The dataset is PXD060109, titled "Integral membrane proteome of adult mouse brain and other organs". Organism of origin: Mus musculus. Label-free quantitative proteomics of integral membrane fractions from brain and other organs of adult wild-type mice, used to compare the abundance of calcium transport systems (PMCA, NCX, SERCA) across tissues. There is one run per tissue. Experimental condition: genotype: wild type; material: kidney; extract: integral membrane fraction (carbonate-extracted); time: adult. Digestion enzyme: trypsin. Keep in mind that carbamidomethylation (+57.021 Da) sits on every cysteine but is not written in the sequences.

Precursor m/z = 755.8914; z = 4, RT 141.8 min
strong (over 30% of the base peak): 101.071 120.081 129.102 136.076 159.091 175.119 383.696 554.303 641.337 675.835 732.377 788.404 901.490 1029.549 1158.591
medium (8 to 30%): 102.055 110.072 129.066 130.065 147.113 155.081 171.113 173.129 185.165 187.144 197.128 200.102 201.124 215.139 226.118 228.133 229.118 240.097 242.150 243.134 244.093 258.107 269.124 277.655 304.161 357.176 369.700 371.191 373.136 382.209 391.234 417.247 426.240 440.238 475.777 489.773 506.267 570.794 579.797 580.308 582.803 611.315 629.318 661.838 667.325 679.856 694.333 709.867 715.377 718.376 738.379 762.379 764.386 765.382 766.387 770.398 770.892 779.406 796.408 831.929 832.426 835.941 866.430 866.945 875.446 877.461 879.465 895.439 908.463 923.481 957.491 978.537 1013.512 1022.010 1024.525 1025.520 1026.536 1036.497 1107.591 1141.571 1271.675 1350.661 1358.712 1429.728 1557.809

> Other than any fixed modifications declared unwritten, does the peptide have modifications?
No, none to report.

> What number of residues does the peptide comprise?
Length: 26 residues.

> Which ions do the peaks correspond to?
175.119 -> y1 +R; 304.161 -> y2 +E; 417.247 -> y3 +L; 554.303 -> y4 +H; 277.655 -> y4(2+); 641.337 -> y5 +S; 788.404 -> y6 +F; 901.490 -> y7 +I; 1029.549 -> y8 +Q; 1158.591 -> y9 +E; 579.797 -> y9(2+); 1271.675 -> y10 +I; 1358.712 -> y11 +S; 679.856 -> y11(2+); 1429.728 -> y12 +A; 715.377 -> y12(2+); 1557.809 -> y13 +Q; 779.406 -> y13(2+); 835.941 -> y14(2+) +I; 957.491 -> y16(2+) +NE; 1022.010 -> y17(2+) +E; 629.318 -> b6; 766.387 -> b7 +H; 383.696 -> b7(2+); 879.465 -> b8 +L; 440.238 -> b8(2+); 978.537 -> b9 +V; 489.773 -> b9(2+); 1107.591 -> b10 +E; 611.315 -> b11(2+) +N; 1350.661 -> b12 +E; 675.835 -> b12(2+); 732.377 -> b13(2+) +I; 796.408 -> b14(2+) +Q; 831.929 -> b15(2+) +A; 875.446 -> b16(2+) +S; 770.398 -> y6-H2O; 506.267 -> y8-H2O(2+); 1141.571 -> y9-NH3; 570.794 -> y9-H2O(2+); 770.892 -> y13-NH3(2+); 1013.512 -> y17-NH3(2+); 667.325 -> b12-NH3(2+); 866.430 -> b16-H2O(2+); 923.481 -> b17-NH3(2+); 173.129 -> int SI-CO; 200.102 -> int QA; 201.124 -> int SI; 215.139 -> int EI-CO; 229.118 -> int VE; 240.097 -> int EQ-H2O; 242.150 -> int IQ; 243.134 -> int EI; 244.093 -> int EN; 258.107 -> int EQ; 357.176 -> int NEI; 371.191 -> int EIQ; 373.136 -> int ENE; 101.071 -> imm(Q); 102.055 -> imm(E); 110.072 -> imm(H); 120.081 -> imm(F); 832.426 -> b15(2+)+i

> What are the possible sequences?
1) ADKQSVHLVENEIQASIEQIFSHLER (firm)

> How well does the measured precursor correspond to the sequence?
The expected m/z is 755.8914, making the error +0.1 ppm.